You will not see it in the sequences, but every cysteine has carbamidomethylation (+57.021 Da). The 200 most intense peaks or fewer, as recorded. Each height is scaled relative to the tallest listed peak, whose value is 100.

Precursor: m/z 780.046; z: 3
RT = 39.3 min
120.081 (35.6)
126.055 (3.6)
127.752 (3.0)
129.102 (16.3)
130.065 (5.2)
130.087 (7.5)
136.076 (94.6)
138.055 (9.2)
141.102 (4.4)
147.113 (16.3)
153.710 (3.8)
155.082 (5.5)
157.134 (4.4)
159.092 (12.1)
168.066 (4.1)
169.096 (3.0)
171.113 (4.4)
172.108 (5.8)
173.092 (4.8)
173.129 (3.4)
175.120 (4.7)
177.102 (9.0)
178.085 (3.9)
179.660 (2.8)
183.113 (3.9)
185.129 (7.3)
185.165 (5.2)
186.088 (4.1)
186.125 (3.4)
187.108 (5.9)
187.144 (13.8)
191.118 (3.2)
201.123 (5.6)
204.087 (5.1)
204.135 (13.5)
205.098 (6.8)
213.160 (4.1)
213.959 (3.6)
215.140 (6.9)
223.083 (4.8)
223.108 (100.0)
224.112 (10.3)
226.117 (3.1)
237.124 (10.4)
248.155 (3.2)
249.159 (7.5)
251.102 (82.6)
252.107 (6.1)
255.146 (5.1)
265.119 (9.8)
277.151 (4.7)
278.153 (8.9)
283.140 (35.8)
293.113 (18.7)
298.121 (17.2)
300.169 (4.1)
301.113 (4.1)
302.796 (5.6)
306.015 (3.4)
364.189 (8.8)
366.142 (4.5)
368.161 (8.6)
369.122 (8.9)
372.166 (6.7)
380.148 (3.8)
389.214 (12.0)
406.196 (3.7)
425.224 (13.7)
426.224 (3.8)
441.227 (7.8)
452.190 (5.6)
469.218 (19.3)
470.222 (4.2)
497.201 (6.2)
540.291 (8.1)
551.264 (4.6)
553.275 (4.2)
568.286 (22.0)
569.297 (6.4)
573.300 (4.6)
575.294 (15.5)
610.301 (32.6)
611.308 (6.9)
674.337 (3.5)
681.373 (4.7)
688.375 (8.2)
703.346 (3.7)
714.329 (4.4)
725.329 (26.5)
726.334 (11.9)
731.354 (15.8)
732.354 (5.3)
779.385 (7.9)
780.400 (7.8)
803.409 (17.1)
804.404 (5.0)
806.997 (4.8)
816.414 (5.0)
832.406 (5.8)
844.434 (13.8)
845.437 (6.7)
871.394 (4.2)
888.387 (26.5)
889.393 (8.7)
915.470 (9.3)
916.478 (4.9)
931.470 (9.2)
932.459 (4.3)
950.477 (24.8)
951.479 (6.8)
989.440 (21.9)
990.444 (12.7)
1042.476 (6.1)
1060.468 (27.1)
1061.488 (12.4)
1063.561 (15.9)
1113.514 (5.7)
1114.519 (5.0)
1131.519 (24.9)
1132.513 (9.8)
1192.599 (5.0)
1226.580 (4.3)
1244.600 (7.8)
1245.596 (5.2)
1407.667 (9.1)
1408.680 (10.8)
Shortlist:
* SYLPGQWVYLAATYDGQFMK, 99%
Modifications: none; Theoretical neutral mass: 2337.1140 Da; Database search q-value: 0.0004; Source protein: Pappalysin-1 (PAPPA, Q13219); Organism: Homo sapiens; Neutral mass: 2337.116 Da
Explained peaks: imm F at 120.08, y1-H2O at 129.10, y1-NH3 at 130.09, imm Y at 136.08, y1 at 147.11, internal PG at 155.08, internal LA-CO at 157.13, imm W at 159.09, internal AT at 173.09, internal LA at 185.13, internal GQ at 186.09, a2 at 223.11, a2 iso1 at 224.11, internal TY-CO at 237.12, b2 at 251.10, b2 iso1 at 252.11, internal TY at 265.12, y2 at 278.15, internal PGQ at 283.14, internal DGQ at 301.11, b3 at 364.19, internal GQW at 372.17, internal TYD at 380.15, y3 at 425.22, y3 iso1 at 426.22, internal PGQW at 469.22, internal PGQW iso1 at 470.22, y4 at 553.28, internal PGQWV at 568.29, y5 at 610.30, y5 iso1 at 611.31, y6 at 725.33, y6 iso1 at 726.33, internal PGQWVY at 731.35, internal PGQWVY iso1 at 732.35, a7 at 804.40, b7 at 832.41, y7 at 888.39, y7 iso1 at 889.39, b8 at 931.47, y8 at 989.44, y8 iso1 at 990.44, y9-H2O at 1042.48, y9 at 1060.47, y10-H2O at 1113.51, y10-H2O iso1 at 1114.52, y10 at 1131.52, y10 iso1 at 1132.51, y11-H2O at 1226.58, y11 at 1244.60, y11 iso1 at 1245.60, y12 at 1407.67, y12 iso1 at 1408.68

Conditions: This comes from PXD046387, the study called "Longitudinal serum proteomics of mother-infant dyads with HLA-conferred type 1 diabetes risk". This sample is of Homo sapiens origin. Conditions of this sample: material: serum; clinical group: HLA-conferred type 1 diabetes risk; time: time of delivery. enzyme=trypsin. Acquisition: HCD on Q Exactive HF.